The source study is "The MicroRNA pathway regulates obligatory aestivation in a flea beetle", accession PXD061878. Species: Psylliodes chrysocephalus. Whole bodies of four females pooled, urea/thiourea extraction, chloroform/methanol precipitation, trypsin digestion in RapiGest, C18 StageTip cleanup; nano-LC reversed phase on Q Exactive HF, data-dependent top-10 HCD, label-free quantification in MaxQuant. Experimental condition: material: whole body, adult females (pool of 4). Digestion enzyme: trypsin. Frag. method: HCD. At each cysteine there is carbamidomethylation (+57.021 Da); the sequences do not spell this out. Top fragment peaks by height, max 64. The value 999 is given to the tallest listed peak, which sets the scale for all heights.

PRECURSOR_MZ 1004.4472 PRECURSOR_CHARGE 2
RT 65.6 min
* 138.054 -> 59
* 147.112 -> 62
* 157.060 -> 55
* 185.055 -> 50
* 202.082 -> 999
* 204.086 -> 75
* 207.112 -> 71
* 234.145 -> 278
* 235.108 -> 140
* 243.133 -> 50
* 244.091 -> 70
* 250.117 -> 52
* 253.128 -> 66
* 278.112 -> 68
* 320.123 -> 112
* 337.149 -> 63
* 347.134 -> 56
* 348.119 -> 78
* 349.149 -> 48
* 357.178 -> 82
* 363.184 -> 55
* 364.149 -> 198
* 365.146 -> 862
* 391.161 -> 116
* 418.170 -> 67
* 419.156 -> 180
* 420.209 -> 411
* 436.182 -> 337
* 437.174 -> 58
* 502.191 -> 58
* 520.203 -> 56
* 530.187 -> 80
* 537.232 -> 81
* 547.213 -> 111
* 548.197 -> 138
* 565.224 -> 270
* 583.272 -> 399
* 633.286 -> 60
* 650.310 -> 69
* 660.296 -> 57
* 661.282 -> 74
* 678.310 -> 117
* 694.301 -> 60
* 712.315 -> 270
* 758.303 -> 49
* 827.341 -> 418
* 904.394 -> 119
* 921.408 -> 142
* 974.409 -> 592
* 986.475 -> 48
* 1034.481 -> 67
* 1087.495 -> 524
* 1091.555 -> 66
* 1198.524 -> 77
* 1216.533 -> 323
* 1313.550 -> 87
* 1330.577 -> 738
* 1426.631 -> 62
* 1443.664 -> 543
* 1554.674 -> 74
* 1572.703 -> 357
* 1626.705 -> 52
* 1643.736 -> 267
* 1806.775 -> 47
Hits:
1) SNYAELNELFDEYGESK: firm, 99%
Modifications: none | Theoretical neutral mass: 2006.8745 Da | Precursor mass error: +2.6 ppm | Protein's organism: Psylliodes chrysocephalus | Residues the ladder does not order: S1-N2
Labelled peaks:
- 147.112: y1
- 234.145: y2
- 363.184: y3
- 420.209: y4
- 583.272: y5
- 712.315: y6
- 827.341: y7
- 974.409: y8
- 1087.495: y9
- 1216.533: y10
- 1330.577: y11
- 1443.664: y12
- 1572.703: y13
- 1643.736: y14
- 202.082: b2
- 365.146: b3
- 436.182: b4
- 565.224: b5
- 678.310: b6
- 1034.481: b9
- 694.301: y6-H2O
- 1198.524: y10-H2O
- 1313.550: y11-NH3
- 1426.631: y12-NH3
- 1626.705: y14-NH3
- 185.055: b2-NH3
- 347.134: b3-H2O
- 348.119: b3-NH3
- 418.170: b4-H2O
- 419.156: b4-NH3
- 547.213: b5-H2O
- 548.197: b5-NH3
- 660.296: b6-H2O
- 661.282: b6-NH3
- 337.149: a3
- 537.232: a5
- 650.310: a6
- 207.112: internal YA-CO
- 235.108: internal YA
- 243.133: internal EL
- 244.091: internal NE
- 250.117: internal NY-CO
- 278.112: internal NY
- 349.149: internal NYA
- 357.178: internal ELN
- 364.149: internal YAE